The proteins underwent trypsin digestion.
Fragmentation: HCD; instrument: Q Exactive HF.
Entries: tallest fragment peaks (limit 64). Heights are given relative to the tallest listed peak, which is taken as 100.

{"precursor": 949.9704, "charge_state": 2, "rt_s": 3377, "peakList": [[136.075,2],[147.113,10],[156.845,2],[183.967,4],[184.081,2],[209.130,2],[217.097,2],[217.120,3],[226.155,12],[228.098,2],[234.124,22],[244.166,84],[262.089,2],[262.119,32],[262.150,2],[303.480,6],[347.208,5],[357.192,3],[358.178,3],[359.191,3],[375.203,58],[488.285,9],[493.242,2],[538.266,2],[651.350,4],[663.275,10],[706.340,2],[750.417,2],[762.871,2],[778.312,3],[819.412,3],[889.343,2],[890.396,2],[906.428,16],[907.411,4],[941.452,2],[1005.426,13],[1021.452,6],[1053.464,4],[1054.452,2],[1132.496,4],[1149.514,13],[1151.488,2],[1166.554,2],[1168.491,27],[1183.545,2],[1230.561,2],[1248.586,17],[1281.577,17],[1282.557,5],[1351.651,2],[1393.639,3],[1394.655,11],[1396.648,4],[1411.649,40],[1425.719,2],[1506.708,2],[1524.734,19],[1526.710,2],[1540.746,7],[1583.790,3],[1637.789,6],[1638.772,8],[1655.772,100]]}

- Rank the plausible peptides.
  - NFLIYVQDFREDDPK (confidence 0.99)

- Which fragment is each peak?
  [(1655.772, "b13"), (244.166, "y2"), (375.203, "b3"), (1411.649, "y11"), (262.119, "b2"), (234.124, "a2"), (1524.734, "y12"), (1248.586, "y10"), (906.428, "y7"), (1149.514, "y9"), (226.155, "y2-H2O"), (147.113, "y1"), (488.285, "b4"), (1540.746, "b12"), (1021.452, "y8"), (347.208, "a3"), (651.350, "b5"), (1132.496, "y9-NH3"), (357.192, "b3-H2O"), (1393.639, "y11-H2O"), (358.178, "b3-NH3"), (819.412, "y13(2+)"), (359.191, "y3"), (941.452, "precursor-NH3(2+)"), (1425.719, "b11"), (762.871, "y12(2+)"), (750.417, "b6"), (136.075, "Imm-Y")]

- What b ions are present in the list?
  b2, b3, b4, b5, b6, b11, b12 and b13.

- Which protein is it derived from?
  Rab GDP dissociation inhibitor (Gdi, Q24349), residues 142 to 156.